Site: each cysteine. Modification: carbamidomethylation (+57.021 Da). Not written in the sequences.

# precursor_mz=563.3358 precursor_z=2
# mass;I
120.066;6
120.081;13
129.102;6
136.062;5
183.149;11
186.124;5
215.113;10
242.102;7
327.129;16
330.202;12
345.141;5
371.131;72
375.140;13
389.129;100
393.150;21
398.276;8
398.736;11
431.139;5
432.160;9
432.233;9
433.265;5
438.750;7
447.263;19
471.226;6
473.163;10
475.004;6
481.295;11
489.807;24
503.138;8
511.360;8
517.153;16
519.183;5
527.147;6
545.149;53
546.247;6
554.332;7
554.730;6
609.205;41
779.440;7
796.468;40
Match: GKLVINGNPIT (99%)
PTMs: none | Chemical formula: C50H88N14O15 | Theoretical neutral mass: 1124.6554 Da | Error: +1.5 ppm | Share of listed intensity explained: 20% | Bonds covered: 6 of 10 | From protein: Glyceraldehyde-3-phosphate dehydrogenase (GAPDH, P04406) | Order not fixed by the main ion series: G1-K2, L3-V4, N6-N8
Labelled peaks: y1 = 120.066; b2 = 186.124; y3 = 330.202; b4 = 398.276; b8++ = 398.736; b9-NH3++ = 438.750; b9++ = 447.263; b5 = 511.360; prec-H2O++ = 554.332; b8-NH3 = 779.440; b8 = 796.468

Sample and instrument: Species: Homo sapiens. Recorded for this sample: strain: A375; material: melanoma cells; extract: MHC class I immunopeptides (mild acid elution); method: Orbitrap Astral, data dependent acquisition. Protease digestion: not performed. Method used for fragmentation: HCD.